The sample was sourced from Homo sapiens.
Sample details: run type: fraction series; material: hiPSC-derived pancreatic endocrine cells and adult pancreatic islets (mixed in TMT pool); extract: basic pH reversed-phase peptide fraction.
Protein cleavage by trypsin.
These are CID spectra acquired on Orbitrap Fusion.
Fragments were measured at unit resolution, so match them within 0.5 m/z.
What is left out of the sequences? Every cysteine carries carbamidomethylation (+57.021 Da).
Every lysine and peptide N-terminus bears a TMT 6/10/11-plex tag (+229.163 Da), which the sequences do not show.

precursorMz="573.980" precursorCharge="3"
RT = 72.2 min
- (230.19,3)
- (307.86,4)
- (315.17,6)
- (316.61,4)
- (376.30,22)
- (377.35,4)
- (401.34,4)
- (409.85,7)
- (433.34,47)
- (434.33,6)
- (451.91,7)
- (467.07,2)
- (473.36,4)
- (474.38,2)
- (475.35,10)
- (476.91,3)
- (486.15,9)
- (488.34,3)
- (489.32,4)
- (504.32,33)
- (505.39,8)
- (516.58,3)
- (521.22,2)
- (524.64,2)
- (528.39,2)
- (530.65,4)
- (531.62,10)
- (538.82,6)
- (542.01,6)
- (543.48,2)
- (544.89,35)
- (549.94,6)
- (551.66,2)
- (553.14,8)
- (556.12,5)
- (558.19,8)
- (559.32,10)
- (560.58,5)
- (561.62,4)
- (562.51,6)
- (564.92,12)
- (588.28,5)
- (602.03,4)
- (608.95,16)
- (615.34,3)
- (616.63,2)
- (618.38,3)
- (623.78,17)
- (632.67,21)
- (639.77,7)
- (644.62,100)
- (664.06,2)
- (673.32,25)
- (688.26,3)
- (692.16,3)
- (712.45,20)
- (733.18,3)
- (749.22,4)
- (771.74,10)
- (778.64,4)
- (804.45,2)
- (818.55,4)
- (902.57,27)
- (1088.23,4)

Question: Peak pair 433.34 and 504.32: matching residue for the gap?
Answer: The residue matching the gap of 70.98 is alanine (A), residue mass 71.04.

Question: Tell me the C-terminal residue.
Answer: K (lysine).

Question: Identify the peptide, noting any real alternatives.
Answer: QVADQMWQAGK [almost certain]

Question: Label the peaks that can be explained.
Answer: 376.30 -> y1 | 433.34 -> y2 | 504.32 -> y3 | 818.55 -> y5 | 409.85 -> y5^2 | 475.35 -> y6^2 | 528.39 -> b3 | 902.57 -> b6 | 451.91 -> b6^2 | 544.89 -> b7^2 | 608.95 -> b8^2 | 644.62 -> b9^2 | 623.78 -> y9-18^2 or y9-17^2 | 632.67 -> y9^2 or y4 | 434.33 -> y2 iso1 | 505.39 -> y3 iso1

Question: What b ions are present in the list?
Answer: b3, b6, b7, b8 and b9.

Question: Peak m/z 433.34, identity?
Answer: The peak at m/z 433.34 belongs to y2, i.e. the last 2 residues (GK), charge 1+.